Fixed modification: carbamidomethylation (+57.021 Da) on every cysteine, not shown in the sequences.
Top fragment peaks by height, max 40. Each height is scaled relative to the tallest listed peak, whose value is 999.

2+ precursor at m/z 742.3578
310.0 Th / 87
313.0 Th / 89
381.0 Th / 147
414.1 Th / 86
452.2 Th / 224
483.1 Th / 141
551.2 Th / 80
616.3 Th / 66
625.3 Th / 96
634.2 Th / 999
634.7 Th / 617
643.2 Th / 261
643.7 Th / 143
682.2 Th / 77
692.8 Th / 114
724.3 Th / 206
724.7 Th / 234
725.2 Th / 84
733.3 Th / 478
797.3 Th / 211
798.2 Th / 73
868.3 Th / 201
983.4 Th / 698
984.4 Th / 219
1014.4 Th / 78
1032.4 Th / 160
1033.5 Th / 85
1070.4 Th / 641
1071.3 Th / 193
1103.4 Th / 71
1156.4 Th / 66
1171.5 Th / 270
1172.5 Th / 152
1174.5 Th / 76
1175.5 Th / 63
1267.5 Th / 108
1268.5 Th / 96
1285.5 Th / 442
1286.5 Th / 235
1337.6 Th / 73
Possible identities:
- VVNTSDADMVAAYK (99%)
PTMs: none | Formula: C63H102N16O23S | Cleavages seen: 13 of 13 | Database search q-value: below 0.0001 | Residues the ladder does not order: none
Peak identities: 310.0 y2 +YK, 381.0 y3 +A, 452.2 y4 +A, 551.2 y5 +V, 682.2 y6 +M, 797.3 y7 +D, 868.3 y8 +A, 983.4 y9 +D, 1070.4 y10 +S, 1171.5 y11 +T, 1285.5 y12 +N, 643.2 y12++, 692.8 y13++ +V, 313.0 b3 +VVN, 414.1 b4 +T, 616.3 b6 +SD, 1032.4 b10, 1103.4 b11 +A, 1174.5 b12 +A, 1337.6 b13 +Y, 1267.5 y12-H2O, 634.2 y12-H2O++, 1014.4 b10-H2O, 1156.4 b12-H2O, 483.1 b5-H2O or y9-H2O++, 733.3 precursor-H2O++, 798.2 y7 isotope, 984.4 y9 isotope, 1033.5 b10 isotope, 1071.3 y10 isotope, 1172.5 y11 isotope, 1175.5 b12 isotope, 1268.5 y12-H2O isotope, 1286.5 y12 isotope

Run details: Sample origin: Rhizobium cf. leguminosarum. Conditions of this sample: material: whole cell lysate; treatment: sulfoquinovose. Peptides were produced with trypsin as the protease. Instrument = LTQ Orbitrap Elite; fragmentation = CID. Fragments were measured at unit resolution, so match them within 0.5 m/z.